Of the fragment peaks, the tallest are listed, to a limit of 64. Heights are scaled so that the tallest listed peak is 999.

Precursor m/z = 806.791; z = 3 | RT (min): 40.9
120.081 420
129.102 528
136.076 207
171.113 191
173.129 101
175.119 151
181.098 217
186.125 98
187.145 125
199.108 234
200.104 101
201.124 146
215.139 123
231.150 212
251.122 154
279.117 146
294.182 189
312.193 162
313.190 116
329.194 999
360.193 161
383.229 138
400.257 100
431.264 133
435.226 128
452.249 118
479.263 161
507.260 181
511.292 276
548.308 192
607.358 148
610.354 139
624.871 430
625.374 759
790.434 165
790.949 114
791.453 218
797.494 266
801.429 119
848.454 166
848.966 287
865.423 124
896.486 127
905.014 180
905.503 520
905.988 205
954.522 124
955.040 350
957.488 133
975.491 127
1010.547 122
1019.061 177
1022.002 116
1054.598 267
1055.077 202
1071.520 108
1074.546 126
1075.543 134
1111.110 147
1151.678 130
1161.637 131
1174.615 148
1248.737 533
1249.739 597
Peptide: PTLAQVIDGFQPPEKPTTLPLR
Confidence: very high
Not ruled out: none
PTMs: none
Chemical formula: C111H180N28O32
Theoretical neutral mass: 2417.3318 Da
Backbone bonds with an ion: 11 of 21
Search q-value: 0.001
Protein match: Elongation factor 1-alpha (tuf, Q6LXI1)
Protein positions: 209-230
Measured neutral mass: 2417.351 Da
Peptide ends: one end was not made by the enzyme
Order not shown by the fragments: P1-T2, G9-Q11, P13-K15, P16-L21
Fragment ions: 120.081 immonium F, 171.113 a2, 175.119 y1, 181.098 b2-H2O, 199.108 b2, 294.182 b3-H2O, 312.193 b3, 313.190 internal LAQ, 383.229 b4, 452.249 internal PPEK, 511.292 b5, 610.354 b6, 624.871 y11^2, 790.949 y14^2, 797.494 y7, 848.454 y15^2, 896.486 y16-NH3^2, 905.014 y16^2, 954.522 y17^2, 1151.678 y10, 1248.737 y11, 1249.739 y11 M+1

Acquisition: The study's record names Nitratidesulfovibrio vulgaris str. Hildenborough and Methanococcus maripaludis S2. Sample details: treatment: monoculture; material: whole cells; medium: CCMA medium, anaerobic, 37 °C; time: stationary phase. The proteins were cleaved with trypsin. Data were collected with HCD fragmentation on Orbitrap Exploris 480.